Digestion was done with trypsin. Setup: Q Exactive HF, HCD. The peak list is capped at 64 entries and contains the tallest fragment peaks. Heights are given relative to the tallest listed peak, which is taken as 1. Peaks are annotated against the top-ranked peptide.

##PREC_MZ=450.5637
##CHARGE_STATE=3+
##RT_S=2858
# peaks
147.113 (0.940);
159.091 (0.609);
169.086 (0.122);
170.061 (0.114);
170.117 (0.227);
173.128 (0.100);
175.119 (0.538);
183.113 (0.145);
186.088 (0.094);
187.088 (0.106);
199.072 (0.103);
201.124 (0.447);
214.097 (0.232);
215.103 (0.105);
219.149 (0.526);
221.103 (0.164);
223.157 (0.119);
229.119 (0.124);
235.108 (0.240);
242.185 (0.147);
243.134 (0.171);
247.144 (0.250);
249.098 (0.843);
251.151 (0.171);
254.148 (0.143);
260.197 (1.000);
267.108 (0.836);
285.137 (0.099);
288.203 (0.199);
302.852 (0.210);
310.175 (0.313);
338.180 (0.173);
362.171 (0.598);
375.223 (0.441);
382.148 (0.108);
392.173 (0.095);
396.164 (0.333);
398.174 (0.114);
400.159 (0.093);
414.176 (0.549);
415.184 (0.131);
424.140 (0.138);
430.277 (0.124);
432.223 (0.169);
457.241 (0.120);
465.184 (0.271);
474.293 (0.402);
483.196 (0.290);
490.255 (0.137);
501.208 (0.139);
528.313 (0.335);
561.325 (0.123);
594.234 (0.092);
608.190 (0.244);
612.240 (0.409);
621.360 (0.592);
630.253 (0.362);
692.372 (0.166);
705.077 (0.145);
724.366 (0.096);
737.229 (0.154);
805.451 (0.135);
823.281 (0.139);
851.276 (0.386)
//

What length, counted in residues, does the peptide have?
Residues: 11.

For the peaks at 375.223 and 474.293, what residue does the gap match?
Taking the difference yields 99.070, in agreement with valine (V), residue mass 99.068.

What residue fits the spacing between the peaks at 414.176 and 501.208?
Spacing 87.032 -> serine (S), residue mass 87.032.

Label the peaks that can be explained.
147.113 (y1 +K), 260.197 (y2 +L), 375.223 (y3 +D), 474.293 (y4 +V), 621.360 (y5 +F), 267.108 (b2 +EH), 414.176 (b3 +F), 501.208 (b4 +S), 630.253 (b5 +E), 242.185 (y2-H2O), 249.098 (b2-H2O), 396.164 (b3-H2O), 483.196 (b4-H2O), 612.240 (b5-H2O), 201.124 (internal EV-CO), 215.103 (internal VD), 219.149 (internal VF-CO), 229.119 (internal EV), 235.108 (internal FS), 247.144 (internal VF), 285.137 (internal HF), 362.171 (internal FVD)

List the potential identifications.
EHFSEVFVDLK, probability 99%

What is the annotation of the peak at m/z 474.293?
m/z 474.293 is labelled y4, which refers to the last 4 residues (VDLK), charge 1+.

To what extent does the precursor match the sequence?
Calculation gives m/z 450.5627, hence an error of +2.2 ppm.